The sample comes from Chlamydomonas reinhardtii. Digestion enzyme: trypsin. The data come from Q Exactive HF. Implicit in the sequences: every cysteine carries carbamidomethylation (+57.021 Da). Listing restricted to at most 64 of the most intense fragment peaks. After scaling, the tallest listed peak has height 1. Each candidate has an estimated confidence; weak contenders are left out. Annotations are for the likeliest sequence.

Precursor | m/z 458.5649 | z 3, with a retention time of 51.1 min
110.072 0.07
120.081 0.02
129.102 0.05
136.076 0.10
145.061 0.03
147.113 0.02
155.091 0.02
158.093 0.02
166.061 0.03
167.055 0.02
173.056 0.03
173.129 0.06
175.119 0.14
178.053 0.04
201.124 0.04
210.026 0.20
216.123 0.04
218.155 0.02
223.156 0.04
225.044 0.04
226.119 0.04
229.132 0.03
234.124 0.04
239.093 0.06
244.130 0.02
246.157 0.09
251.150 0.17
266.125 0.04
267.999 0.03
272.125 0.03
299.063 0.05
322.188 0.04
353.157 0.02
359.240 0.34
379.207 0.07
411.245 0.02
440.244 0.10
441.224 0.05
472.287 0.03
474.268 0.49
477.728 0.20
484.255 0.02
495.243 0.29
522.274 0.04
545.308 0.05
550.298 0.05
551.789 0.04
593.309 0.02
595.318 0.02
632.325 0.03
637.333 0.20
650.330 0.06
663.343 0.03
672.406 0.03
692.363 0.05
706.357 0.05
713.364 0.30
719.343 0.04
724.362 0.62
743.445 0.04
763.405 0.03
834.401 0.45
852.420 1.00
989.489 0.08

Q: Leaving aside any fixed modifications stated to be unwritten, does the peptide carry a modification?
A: No modification to report.

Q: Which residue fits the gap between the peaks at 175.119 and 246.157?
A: It works out to 71.038, which fits alanine (A) (residue mass 71.037).

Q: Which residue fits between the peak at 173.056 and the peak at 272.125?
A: The two peaks differ by 99.069; this matches valine (V), residue mass 99.068.

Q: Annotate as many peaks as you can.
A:
- 175.119: y1+
- 246.157: y2+
- 359.240: y3+
- 474.268: y4+
- 637.333: y5+
- 724.362: y6+
- 852.420: y7+
- 989.489: y8+
- 495.243: y8++
- 551.789: y9++
- 173.056: b2+
- 272.125: b3+
- 522.274: b5+
- 650.330: b6+
- 158.093: y1-NH3+
- 229.132: y2-NH3+
- 706.357: y6-H2O+
- 834.401: y7-H2O+
- 632.325: b6-H2O+
- 719.343: b7-H2O+
- 145.061: a2+
- 244.130: a3+
- 223.156: int. LH-CO
- 251.150: int. LH
- 266.125: int. HQ
- 353.157: int. HQS
- 379.207: int. LHQ
- 110.072: imm H
- 136.076: imm Y

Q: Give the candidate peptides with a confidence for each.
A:
* DGVLHQSYDIAR, probability 0.99